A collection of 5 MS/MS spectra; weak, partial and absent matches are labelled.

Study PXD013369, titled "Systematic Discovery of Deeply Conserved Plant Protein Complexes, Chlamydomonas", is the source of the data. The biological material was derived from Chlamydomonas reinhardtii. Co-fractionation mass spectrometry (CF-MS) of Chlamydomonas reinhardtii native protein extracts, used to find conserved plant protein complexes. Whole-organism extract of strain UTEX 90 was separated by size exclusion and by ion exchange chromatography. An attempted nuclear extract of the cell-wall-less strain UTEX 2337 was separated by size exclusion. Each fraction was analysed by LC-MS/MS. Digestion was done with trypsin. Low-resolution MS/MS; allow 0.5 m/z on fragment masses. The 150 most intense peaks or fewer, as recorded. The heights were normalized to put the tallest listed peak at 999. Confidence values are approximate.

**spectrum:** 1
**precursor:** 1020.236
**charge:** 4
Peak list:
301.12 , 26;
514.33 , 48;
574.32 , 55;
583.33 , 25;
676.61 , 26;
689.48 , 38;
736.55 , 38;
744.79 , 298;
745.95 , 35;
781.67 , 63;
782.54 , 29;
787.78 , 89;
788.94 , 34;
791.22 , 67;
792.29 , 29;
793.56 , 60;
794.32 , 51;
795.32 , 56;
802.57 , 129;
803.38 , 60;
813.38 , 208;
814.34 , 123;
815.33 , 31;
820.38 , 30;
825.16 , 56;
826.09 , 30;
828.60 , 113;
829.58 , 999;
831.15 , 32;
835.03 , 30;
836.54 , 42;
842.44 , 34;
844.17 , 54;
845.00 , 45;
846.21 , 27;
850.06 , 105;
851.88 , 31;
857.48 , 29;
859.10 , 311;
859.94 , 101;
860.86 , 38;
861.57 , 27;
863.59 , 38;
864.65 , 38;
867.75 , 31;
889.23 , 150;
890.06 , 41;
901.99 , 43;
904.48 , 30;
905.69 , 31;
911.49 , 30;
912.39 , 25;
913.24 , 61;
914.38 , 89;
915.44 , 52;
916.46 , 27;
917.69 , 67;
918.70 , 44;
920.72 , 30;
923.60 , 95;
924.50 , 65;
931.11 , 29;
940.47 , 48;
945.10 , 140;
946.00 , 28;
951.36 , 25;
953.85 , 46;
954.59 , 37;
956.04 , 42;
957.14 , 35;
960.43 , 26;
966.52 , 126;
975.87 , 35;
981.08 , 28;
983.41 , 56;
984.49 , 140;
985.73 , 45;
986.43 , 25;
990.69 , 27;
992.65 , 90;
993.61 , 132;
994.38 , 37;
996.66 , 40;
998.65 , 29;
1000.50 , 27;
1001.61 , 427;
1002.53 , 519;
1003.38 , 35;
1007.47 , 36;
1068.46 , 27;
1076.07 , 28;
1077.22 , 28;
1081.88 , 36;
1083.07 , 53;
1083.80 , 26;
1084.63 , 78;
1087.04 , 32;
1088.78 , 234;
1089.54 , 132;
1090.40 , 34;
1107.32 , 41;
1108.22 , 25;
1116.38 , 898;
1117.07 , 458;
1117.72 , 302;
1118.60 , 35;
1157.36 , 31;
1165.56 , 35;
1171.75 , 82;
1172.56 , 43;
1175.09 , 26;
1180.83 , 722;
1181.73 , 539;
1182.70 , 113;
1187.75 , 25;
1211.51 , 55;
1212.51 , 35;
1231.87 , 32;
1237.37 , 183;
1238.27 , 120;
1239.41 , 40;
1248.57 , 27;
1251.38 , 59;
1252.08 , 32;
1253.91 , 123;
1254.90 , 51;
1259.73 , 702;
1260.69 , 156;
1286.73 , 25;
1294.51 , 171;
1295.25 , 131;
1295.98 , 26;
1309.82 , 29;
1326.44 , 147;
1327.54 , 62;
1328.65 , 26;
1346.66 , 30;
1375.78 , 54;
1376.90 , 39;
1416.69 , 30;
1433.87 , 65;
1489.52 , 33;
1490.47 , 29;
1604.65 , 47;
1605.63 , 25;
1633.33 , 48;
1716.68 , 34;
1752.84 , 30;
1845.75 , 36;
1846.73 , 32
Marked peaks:
574.32  y(5)
689.48  y(6) +D
802.57  y(7) +L
889.23  y(15)++
1116.38  y(19)++
744.79  y(19)+++
1180.83  y(20)++ +E
787.78  y(20)+++
1237.37  y(21)++ +I
1294.51  y(22)++ +N
1088.78  y(28)+++
1259.73  y(33)+++
301.12  b(2) +HY
583.33  b(5) +PGQ
813.38  b(7) +TE
1211.51  b(11)
1326.44  b(12) +D
1489.52  b(13) +Y
1716.68  b(15) +NI
859.10  b(15)++
1845.75  b(16) +E
923.60  b(16)++
1001.61  b(26)+++
1171.75  y(20)-H2O++
1007.47  b(9)-H2O
850.06  b(15)-H2O++
803.38  y(7) iso1
814.34  b(7) iso1
1212.51  b(11) iso1
1327.54  b(12) iso1
1490.47  b(13) iso1
1846.73  b(16) iso1
Peptide: HYPGQTEPDGEDYNIEPVEEGPRPFFC[Carbamidomethyl]LLDTGLKR selected as M+2
Reliability: 98%

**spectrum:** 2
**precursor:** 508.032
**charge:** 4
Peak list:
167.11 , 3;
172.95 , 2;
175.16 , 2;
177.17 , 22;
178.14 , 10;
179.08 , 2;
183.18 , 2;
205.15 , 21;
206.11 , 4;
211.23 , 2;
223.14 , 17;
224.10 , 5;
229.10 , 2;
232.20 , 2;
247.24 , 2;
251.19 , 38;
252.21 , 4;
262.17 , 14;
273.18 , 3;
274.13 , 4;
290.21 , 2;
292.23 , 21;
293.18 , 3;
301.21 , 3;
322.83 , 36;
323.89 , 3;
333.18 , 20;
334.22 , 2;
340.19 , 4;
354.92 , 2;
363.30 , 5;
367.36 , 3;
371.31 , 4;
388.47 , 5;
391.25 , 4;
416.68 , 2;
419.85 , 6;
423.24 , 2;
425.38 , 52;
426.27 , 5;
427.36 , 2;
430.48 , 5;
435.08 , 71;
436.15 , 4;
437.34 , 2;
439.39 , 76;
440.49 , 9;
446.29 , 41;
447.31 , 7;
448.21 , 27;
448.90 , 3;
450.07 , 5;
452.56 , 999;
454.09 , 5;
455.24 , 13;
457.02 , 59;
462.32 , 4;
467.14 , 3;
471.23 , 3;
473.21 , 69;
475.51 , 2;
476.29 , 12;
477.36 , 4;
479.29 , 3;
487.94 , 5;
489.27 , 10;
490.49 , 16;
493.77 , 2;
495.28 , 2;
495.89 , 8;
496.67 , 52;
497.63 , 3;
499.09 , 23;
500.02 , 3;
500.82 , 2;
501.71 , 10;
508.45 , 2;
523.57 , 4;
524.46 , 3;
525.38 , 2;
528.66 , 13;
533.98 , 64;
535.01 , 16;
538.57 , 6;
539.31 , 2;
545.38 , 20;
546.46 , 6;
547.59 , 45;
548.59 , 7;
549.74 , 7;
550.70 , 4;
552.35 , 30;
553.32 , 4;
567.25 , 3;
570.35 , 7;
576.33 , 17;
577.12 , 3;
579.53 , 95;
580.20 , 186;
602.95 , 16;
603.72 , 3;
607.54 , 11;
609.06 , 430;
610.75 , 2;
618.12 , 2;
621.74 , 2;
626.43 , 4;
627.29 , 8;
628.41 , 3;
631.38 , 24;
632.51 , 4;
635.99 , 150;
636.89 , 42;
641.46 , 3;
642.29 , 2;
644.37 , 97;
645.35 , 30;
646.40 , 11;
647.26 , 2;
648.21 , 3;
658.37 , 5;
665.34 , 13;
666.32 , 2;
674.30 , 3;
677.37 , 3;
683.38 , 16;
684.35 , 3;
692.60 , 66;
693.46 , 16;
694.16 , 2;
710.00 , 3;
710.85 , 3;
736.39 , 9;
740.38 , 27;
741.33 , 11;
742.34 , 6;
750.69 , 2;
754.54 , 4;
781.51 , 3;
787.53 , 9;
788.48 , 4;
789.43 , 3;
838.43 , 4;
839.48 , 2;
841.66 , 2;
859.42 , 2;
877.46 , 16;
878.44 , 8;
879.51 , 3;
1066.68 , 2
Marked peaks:
547.59  y(16)+++
579.53  y(17)+++ +P
609.06  y(18)+++ +S
205.15  b(2) +GF
292.23  b(3) +S
446.29  b(5) +PG
644.37  b(7) +VV
177.17  a(2)
447.31  b(5) iso1
Peptide: GFSPGVVTGKPVYLHGSLGR selected as M+1
Reliability: 75%

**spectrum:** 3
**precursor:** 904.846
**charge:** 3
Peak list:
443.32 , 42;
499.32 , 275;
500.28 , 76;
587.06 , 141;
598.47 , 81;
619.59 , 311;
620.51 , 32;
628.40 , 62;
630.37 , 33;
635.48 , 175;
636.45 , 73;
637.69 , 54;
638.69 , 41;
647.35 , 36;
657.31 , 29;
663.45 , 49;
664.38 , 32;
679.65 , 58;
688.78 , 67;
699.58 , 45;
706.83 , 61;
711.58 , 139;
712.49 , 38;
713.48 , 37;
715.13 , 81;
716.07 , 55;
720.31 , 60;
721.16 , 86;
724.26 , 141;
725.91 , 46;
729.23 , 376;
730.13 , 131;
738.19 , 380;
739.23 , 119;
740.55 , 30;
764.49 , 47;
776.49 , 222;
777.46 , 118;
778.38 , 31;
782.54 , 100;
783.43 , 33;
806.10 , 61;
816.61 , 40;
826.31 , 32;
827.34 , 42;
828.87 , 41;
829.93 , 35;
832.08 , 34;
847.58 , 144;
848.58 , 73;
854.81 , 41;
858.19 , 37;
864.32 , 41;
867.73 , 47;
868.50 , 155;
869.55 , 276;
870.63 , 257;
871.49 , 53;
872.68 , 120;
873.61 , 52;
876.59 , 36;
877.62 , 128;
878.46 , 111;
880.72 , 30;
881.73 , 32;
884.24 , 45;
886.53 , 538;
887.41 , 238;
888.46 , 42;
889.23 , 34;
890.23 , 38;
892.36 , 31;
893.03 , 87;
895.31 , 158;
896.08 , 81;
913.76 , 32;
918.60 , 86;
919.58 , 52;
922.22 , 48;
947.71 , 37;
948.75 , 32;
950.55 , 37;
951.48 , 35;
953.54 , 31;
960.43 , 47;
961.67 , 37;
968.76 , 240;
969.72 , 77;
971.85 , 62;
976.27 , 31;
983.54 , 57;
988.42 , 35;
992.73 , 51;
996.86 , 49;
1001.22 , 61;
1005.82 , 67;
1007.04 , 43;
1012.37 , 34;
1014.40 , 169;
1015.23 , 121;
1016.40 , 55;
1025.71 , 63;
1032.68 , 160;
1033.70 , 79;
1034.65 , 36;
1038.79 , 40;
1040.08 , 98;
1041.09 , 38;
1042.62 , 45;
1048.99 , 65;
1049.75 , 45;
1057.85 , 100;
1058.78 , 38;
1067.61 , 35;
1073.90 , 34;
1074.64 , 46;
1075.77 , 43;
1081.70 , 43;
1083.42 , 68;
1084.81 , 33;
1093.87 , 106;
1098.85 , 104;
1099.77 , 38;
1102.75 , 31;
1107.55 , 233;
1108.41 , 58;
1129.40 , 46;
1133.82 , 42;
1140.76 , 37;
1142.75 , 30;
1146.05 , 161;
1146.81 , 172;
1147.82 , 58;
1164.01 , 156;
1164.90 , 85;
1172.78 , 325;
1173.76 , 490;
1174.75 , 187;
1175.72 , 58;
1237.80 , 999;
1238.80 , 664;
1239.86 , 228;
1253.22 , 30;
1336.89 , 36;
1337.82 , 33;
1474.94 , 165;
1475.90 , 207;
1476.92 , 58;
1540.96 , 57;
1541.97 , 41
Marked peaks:
499.32  y(5)
598.47  y(6) +V
711.58  y(7) +L
782.54  y(8) +A
869.55  y(9) +S
1140.76  y(12) +GDV
1237.80  y(13) +P
619.59  y(13)++
1336.89  y(14) +V
1093.87  y(22)++
663.45  b(6)
847.58  b(8) +IA
918.60  b(9) +A
1032.68  b(10) +N
1474.94  b(14)
738.19  b(14)++
872.68  b(17)++ +PGD
1057.85  b(21)++
1107.55  b(22)++ +V
729.23  b(14)-H2O++
1146.81  b(23)-H2O++
635.48  a(6)
776.49  b(7) or y(16)++
968.76  y(10) or y(20)++
500.28  y(5) iso1
712.49  y(7) iso1
783.43  y(8) iso1
848.58  b(8) iso1
919.58  b(9) iso1
1033.70  b(10) iso1
1238.80  y(13) iso1
1337.82  y(14) iso1
Peptide: VLELAHIAANKNTVPGDVSALVPGGLR selected as M+1
Reliability: 95%

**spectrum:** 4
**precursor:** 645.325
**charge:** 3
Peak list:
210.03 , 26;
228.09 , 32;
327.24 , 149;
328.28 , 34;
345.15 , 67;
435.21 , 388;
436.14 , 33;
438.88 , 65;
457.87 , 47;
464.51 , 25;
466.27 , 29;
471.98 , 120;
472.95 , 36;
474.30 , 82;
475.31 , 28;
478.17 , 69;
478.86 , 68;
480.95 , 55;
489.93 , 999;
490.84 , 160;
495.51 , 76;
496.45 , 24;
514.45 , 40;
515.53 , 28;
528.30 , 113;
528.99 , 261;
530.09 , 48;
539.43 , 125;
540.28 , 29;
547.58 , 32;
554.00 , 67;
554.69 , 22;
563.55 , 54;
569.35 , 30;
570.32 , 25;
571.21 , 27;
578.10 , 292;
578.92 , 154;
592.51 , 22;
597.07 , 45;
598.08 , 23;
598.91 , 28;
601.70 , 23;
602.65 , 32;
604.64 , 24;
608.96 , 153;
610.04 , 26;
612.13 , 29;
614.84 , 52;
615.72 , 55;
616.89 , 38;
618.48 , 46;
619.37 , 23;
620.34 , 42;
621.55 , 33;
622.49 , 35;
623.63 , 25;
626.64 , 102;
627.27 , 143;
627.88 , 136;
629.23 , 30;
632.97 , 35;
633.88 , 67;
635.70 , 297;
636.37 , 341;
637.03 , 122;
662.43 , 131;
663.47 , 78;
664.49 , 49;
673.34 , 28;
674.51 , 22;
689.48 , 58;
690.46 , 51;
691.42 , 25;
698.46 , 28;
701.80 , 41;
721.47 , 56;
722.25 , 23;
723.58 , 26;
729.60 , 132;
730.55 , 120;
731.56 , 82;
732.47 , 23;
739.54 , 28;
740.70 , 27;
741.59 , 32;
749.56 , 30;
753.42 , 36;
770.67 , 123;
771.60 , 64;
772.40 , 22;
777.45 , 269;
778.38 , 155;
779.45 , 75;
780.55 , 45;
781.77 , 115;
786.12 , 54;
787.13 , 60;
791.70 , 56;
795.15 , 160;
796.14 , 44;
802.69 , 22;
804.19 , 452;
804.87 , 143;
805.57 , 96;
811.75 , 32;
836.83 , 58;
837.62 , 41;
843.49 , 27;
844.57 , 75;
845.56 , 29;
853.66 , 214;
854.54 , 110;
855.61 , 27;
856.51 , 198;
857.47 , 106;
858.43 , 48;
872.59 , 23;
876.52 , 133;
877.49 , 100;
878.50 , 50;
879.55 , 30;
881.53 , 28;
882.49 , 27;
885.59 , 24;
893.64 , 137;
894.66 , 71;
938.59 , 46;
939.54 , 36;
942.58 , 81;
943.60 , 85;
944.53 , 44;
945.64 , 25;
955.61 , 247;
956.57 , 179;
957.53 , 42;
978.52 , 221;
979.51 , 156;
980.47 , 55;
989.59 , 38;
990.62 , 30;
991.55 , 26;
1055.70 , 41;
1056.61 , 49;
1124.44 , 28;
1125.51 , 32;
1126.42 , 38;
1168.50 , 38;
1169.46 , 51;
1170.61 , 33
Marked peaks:
620.34  y(6)
881.53  y(8) +C[Carbamidomethyl]T
978.52  y(9) +P
489.93  y(9)++
539.43  y(10)++ +V
804.19  y(15)++
853.66  y(16)++ +V
228.09  b(2) +NL
327.24  b(3) +V
474.30  b(4) +F
856.51  b(8)
955.61  b(9) +V
729.60  b(14)++
795.15  b(15)++ or y(15)-H2O++
475.31  b(4) iso1
857.47  b(8) iso1
956.57  b(9) iso1
979.51  y(9) iso1
Peptide: NLVFGPIDVPC[Carbamidomethyl]TGSMPTK selected as M+1
Reliability: 99%

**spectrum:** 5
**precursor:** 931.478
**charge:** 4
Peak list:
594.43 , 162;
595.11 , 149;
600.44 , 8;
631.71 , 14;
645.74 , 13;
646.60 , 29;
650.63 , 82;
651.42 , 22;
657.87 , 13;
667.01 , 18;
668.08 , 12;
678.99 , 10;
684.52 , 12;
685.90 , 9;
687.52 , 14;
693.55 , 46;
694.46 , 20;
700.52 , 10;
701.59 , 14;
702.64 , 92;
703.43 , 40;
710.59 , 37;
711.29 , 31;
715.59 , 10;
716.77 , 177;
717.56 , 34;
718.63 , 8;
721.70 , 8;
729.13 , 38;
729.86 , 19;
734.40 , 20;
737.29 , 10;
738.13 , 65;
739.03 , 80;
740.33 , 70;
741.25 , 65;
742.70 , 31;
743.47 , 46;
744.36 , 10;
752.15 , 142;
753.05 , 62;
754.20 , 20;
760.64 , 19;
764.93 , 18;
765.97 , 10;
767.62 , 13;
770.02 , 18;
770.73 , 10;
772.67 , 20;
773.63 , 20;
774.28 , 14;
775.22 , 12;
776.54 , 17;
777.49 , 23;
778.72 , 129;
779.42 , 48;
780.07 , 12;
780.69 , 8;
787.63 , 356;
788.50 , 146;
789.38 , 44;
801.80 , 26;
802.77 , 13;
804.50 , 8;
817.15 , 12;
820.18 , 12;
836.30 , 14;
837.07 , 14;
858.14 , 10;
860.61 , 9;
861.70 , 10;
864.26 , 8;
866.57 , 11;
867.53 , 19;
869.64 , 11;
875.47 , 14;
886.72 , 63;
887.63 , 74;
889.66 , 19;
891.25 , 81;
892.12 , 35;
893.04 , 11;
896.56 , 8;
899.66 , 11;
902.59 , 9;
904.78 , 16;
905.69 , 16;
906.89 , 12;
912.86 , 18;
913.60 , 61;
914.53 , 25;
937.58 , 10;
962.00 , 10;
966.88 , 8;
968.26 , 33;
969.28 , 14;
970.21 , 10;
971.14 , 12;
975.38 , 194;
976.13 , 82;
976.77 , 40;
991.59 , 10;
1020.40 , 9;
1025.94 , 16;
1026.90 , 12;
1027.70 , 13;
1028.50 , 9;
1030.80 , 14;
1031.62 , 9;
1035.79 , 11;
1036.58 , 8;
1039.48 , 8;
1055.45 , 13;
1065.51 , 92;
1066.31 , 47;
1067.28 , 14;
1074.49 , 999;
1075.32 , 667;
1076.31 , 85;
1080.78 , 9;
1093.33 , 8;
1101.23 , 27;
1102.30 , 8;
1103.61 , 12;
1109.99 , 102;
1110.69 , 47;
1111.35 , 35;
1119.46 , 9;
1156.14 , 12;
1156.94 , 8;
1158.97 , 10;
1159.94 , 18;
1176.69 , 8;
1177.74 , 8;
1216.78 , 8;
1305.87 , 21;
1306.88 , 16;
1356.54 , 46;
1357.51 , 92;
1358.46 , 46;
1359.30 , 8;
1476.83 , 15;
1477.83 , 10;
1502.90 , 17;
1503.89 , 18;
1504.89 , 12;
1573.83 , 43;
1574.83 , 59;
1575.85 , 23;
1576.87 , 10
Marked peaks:
975.38  y(19)++
650.63  y(19)+++
1074.49  y(21)++ +PT
716.77  y(21)+++
702.64  b(15)++
752.15  b(16)++ +V
787.63  b(17)++ +A
886.72  b(19)++ +PT
1065.51  y(21)-H2O++ or y(21)-NH3++
1109.99  y(22)++ or y(34)-H2O+++
Peptide: TSDAGDTRPMASAAAVAPTPAPPLPTPVAAEGPPERPR selected as M+3
Reliability: 50%